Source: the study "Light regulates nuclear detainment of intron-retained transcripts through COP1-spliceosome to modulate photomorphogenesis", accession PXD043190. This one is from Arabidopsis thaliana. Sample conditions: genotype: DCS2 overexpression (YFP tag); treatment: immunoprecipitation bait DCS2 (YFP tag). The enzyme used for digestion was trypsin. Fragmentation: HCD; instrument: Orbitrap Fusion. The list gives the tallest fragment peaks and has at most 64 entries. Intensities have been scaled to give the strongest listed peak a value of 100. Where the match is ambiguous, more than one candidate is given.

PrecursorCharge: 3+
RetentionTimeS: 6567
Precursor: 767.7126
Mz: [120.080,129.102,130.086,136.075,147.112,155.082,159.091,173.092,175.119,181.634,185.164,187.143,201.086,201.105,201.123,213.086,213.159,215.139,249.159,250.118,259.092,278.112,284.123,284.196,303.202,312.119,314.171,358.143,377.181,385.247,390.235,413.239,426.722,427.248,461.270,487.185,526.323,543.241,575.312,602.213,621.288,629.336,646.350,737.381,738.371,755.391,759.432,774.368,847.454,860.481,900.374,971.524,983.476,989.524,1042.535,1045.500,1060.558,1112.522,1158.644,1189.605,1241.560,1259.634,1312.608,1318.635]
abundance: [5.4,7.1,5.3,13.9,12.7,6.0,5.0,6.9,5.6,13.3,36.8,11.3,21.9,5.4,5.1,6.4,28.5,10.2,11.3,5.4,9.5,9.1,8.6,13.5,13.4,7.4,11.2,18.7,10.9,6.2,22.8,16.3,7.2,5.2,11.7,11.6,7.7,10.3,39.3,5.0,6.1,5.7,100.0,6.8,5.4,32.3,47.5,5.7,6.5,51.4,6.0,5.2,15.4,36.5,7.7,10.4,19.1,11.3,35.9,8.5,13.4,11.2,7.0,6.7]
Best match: VLAELNDPMEEAETIANASGVK
Estimated probability: 0.99
Molecular formula: C97H161N25O37S | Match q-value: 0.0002 | Cleavage: one end was not made by the enzyme
Peak assignments:
ion	m/z
y(1)	147.112
y(3)	303.202
y(4)	390.235
y(5)	461.270
y(6)	575.312
y(7)	646.350
y(8)	759.432
y(9)	860.481
y(10)	989.524
y(11)	1060.558
y(12)	1189.605
y(13)	1318.635
b(2)	213.159
b(3)	284.196
b(4)	413.239
b(5)	526.323
b(7)	755.391
b(9)	983.476
b(10)	1112.522
b(11)	1241.560
b(12)	1312.608
y(1)-H2O	129.102
y(1)-NH3	130.086
y(10)-H2O	971.524
y(11)-H2O	1042.535
b(7)-H2O	737.381
b(7)-NH3	738.371
a(2)	185.164
int AE-CO	173.092
int TI-CO	187.143
int AE	201.086
int DP	213.086
int TI	215.139
int EE	259.092
int LAE	314.171
int PME	358.143
int PMEE	487.185